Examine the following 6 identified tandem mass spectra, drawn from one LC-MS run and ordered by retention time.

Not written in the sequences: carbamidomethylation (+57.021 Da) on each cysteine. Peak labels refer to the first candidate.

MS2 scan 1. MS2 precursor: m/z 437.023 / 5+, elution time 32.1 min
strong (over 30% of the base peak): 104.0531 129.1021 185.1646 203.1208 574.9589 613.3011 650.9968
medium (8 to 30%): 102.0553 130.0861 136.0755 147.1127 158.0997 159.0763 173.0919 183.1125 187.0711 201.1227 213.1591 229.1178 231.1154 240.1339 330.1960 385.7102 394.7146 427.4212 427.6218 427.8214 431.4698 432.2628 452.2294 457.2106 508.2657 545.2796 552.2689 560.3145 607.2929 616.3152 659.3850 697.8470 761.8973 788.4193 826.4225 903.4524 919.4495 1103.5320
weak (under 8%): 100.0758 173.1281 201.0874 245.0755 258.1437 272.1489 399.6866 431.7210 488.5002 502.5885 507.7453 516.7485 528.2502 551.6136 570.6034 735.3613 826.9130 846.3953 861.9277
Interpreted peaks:
m/z 147.11: y1
m/z 560.31: y4
m/z 659.39: y5
m/z 330.20: y5^2+
m/z 788.42: y6
m/z 394.71: y6^2+
m/z 903.45: y7
m/z 452.23: y7^2+
m/z 516.75: y8^2+
m/z 1103.53: y9
m/z 552.27: y9^2+
m/z 616.32: y10^2+
m/z 697.85: y11^2+
m/z 761.90: y12^2+
m/z 508.27: y12^3+
m/z 826.42: y13^2+
m/z 861.93: y14^2+
m/z 574.96: y14^3+
m/z 919.45: y15^2+
m/z 613.30: y15^3+
m/z 651.00: y16^3+
m/z 231.12: b2
m/z 129.10: y1-18
m/z 130.09: y1-17
m/z 258.14: y2-18
m/z 272.15: y4-17^2+
m/z 385.71: y6-18^2+
m/z 507.75: y8-18^2+
m/z 203.12: a2
m/z 159.08: internal DA-28
m/z 173.09: internal AE-28
m/z 185.16: internal VL-28
m/z 187.07: internal DA
m/z 201.09: internal AE
m/z 201.12: internal LD-28
m/z 213.16: internal VL
m/z 229.12: internal LD
m/z 245.08: internal ED
m/z 102.06: imm. E
m/z 104.05: imm. M
m/z 136.08: imm. Y
Peptide: MVLDAEKYKAEDEVQREK
Confidence in the match: very strong, 99%
Elemental formula: C93H153N25O33S

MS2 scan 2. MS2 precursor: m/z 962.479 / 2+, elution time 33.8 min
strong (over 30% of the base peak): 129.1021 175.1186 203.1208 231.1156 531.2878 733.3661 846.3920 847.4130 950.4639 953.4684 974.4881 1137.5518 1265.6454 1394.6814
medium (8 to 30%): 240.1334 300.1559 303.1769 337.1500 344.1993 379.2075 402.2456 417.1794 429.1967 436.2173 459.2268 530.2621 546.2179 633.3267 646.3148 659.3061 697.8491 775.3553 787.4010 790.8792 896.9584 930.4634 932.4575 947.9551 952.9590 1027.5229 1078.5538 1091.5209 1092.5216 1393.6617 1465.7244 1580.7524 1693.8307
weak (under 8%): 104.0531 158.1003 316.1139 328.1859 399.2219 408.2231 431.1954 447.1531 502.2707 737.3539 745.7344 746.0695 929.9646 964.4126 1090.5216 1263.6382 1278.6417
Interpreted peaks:
m/z 175.12: y1
m/z 303.18: y2
m/z 402.25: y3
m/z 531.29: y4
m/z 646.31: y5
m/z 775.36: y6
m/z 846.39: y7
m/z 974.49: y8
m/z 1137.55: y9
m/z 1265.65: y10
m/z 633.33: y10^2+
m/z 1394.68: y11
m/z 697.85: y11^2+
m/z 1465.72: y12
m/z 733.37: y12^2+
m/z 1580.75: y13
m/z 790.88: y13^2+
m/z 1693.83: y14
m/z 896.96: y15^2+
m/z 231.12: b2
m/z 344.20: b3
m/z 459.23: b4
m/z 530.26: b5
m/z 659.31: b6
m/z 787.40: b7
m/z 950.46: b8
m/z 1078.55: b9
m/z 1278.64: b11
m/z 1393.66: b12
m/z 932.46: b8-18
m/z 203.12: a2
m/z 502.27: a5
m/z 953.47: precursor-18^2+
m/z 300.16: internal LDA
m/z 316.11: internal DAE
m/z 328.19: internal VLD
m/z 399.22: internal VLDA
m/z 429.20: internal LDAE
m/z 104.05: imm. M
Peptide: MVLDAEKYKAEDEVQR
Confidence in the match: very strong, 99%
Elemental formula: C82H134N22O29S

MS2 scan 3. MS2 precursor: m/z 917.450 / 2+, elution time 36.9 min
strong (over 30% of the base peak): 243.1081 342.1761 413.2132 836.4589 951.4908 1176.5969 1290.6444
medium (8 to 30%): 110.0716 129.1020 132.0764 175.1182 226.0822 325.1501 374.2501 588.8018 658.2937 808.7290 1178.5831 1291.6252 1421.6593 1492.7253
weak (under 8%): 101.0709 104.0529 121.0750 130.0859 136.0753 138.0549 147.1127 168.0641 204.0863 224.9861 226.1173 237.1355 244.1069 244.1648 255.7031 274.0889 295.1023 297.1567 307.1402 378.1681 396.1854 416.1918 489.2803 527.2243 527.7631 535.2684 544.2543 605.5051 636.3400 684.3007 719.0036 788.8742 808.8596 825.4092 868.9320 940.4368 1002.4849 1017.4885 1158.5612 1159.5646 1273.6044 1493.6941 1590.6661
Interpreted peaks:
m/z 175.12: y1
m/z 374.25: y3
m/z 489.28: y4
m/z 636.34: y5
m/z 836.46: y7
m/z 951.49: y8
m/z 1176.60: y10
m/z 588.80: y10^2+
m/z 1290.64: y11
m/z 1492.73: y13
m/z 243.11: b2
m/z 342.18: b3
m/z 413.21: b4
m/z 544.25: b5
m/z 658.29: b6
m/z 1159.56: y10-17
m/z 1273.60: y11-17
m/z 226.08: b2-17
m/z 325.15: b3-17
m/z 396.19: b4-17
m/z 527.22: b5-17
m/z 226.12: internal PQ
m/z 416.19: internal VAMN
m/z 101.07: imm. Q
m/z 104.05: imm. M
Peptide: NQVAMNPQN[Deamidated]TVFDAKR
Confidence in the match: very strong, 99%
Elemental formula: C77H124N24O26S

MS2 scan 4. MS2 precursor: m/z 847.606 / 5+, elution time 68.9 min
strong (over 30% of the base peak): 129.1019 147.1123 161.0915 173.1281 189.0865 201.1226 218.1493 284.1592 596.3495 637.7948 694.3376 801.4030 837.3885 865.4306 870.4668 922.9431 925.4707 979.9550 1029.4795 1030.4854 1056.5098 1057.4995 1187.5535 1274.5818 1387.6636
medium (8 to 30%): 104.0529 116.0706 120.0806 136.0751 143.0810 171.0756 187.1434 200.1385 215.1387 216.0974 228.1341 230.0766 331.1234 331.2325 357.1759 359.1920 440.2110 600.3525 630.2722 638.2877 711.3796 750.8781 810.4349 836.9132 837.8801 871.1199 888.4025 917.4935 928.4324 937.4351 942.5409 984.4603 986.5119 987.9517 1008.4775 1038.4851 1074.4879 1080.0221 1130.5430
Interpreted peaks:
m/z 147.11: y1
m/z 218.15: y2
m/z 331.23: y3
m/z 596.35: y5
m/z 711.38: y6
m/z 925.47: y8
m/z 1056.51: y9
m/z 1187.55: y10
m/z 1274.58: y11
m/z 637.79: y11^2+
m/z 1387.66: y12
m/z 694.34: y12^2+
m/z 750.88: y13^2+
m/z 801.40: y14^2+
m/z 836.91: y15^2+
m/z 865.43: y16^2+
m/z 922.94: y17^2+
m/z 1030.49: y19^2+
m/z 1080.02: y20^2+
m/z 1130.54: y21^2+
m/z 189.09: b2
m/z 359.19: b4
m/z 987.95: b19^2+
m/z 1038.49: b20^2+
m/z 129.10: y1-18
m/z 200.14: y2-18
m/z 201.12: y2-17
m/z 171.08: b2-18
m/z 284.16: b3-18
m/z 1029.48: b20-18^2+
m/z 161.09: a2
m/z 187.14: internal TI-28
m/z 215.14: internal TI
m/z 216.10: internal TN
m/z 230.08: internal ND
m/z 331.12: internal TND
m/z 104.05: imm. M
Peptide: TSLGPN[Deamidated]GLDKMMVDKDGDVTVTNDGATILSMMDVDHQIAK
Confidence in the match: very strong, 99%
Elemental formula: C176H293N47O65S4

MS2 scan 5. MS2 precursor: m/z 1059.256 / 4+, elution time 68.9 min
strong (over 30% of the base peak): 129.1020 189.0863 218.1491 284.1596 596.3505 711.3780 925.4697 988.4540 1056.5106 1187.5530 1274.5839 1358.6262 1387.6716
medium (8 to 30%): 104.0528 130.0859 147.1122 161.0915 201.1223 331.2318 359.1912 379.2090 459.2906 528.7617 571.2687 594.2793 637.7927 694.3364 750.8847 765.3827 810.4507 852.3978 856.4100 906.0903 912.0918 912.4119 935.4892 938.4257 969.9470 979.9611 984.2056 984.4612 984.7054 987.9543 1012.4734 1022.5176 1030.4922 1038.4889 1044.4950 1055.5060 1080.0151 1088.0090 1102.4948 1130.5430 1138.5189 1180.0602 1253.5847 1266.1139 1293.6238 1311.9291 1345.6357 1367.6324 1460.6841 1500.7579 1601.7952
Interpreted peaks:
m/z 147.11: y1
m/z 218.15: y2
m/z 331.23: y3
m/z 459.29: y4
m/z 596.35: y5
m/z 711.38: y6
m/z 810.45: y7
m/z 925.47: y8
m/z 1056.51: y9
m/z 528.76: y9^2+
m/z 1187.55: y10
m/z 594.28: y10^2+
m/z 1274.58: y11
m/z 637.79: y11^2+
m/z 1387.67: y12
m/z 694.34: y12^2+
m/z 1500.76: y13
m/z 750.88: y13^2+
m/z 1601.80: y14
m/z 979.96: y18^2+
m/z 1030.49: y19^2+
m/z 1080.02: y20^2+
m/z 1130.54: y21^2+
m/z 1266.11: y24^2+
m/z 189.09: b2
m/z 359.19: b4
m/z 571.27: b6
m/z 856.41: b9
m/z 1345.64: b13
m/z 1460.68: b14
m/z 852.40: b16^2+
m/z 938.43: b18^2+
m/z 987.95: b19^2+
m/z 1038.49: b20^2+
m/z 1088.01: b21^2+
m/z 1367.63: b27^2+
m/z 912.09: b27^3+
m/z 129.10: y1-18
m/z 130.09: y1-17
m/z 201.12: y2-17
m/z 284.16: b3-18
m/z 1358.63: b27-18^2+
m/z 161.09: a2
m/z 379.21: internal HQI
m/z 104.05: imm. M
m/z 988.45: b19^2+ isotope
Peptide: TSLGPN[Deamidated]GLDKMMVDKDGDVTVTNDGATILSMMDVDHQIAK
Confidence in the match: very strong, 99%
Elemental formula: C176H293N47O65S4

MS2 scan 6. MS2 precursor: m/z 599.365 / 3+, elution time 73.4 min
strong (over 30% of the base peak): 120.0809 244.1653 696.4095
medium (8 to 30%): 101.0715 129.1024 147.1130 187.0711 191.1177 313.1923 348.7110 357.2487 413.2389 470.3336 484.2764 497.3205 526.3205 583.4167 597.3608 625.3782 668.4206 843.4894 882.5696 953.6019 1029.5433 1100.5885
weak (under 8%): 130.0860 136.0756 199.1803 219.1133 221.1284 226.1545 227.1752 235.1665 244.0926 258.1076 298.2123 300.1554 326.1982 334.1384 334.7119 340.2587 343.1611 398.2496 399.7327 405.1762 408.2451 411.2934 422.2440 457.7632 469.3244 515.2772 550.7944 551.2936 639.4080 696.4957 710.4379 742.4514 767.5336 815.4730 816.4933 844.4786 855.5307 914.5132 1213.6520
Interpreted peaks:
m/z 147.11: y1
m/z 244.17: y2
m/z 357.25: y3
m/z 470.33: y4
m/z 583.42: y5
m/z 696.50: y6
m/z 767.53: y7
m/z 882.57: y8
m/z 953.60: y9
m/z 398.25: b4
m/z 497.32: b5
m/z 625.38: b6
m/z 313.19: b6^2+
m/z 696.41: b7
m/z 348.71: b7^2+
m/z 843.49: b8
m/z 422.24: b8^2+
m/z 914.51: b9
m/z 457.76: b9^2+
m/z 1029.54: b10
m/z 515.28: b10^2+
m/z 1100.59: b11
m/z 550.79: b11^2+
m/z 1213.65: b12
m/z 129.10: y1-18
m/z 130.09: y1-17
m/z 226.15: y2-18
m/z 191.12: b4-17^2+
m/z 413.24: b8-18^2+
m/z 816.49: b16-18^2+
m/z 469.32: a5
m/z 668.42: a7
m/z 187.07: internal AD
m/z 199.18: internal LL-28
m/z 219.11: internal AF
m/z 227.18: internal LL
m/z 258.11: internal ADA
m/z 298.21: internal ALL
m/z 300.16: internal DAL
m/z 334.14: internal FAD
m/z 340.26: internal LLI
m/z 405.18: internal AFAD
m/z 411.29: internal ALLI
m/z 101.07: imm. Q
m/z 120.08: imm. F
m/z 551.29: b11^2+ isotope
Peptide: ARLGVQAFADALLIIPK
Confidence in the match: very strong, 99%
Elemental formula: C84H142N22O21

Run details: Source species: Homo sapiens. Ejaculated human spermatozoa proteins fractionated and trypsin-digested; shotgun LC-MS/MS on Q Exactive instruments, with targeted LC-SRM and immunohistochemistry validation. Experimental condition: material: ejaculated spermatozoa. The protein sample was treated with trypsin for digestion. How were the ions fragmented? By HCD.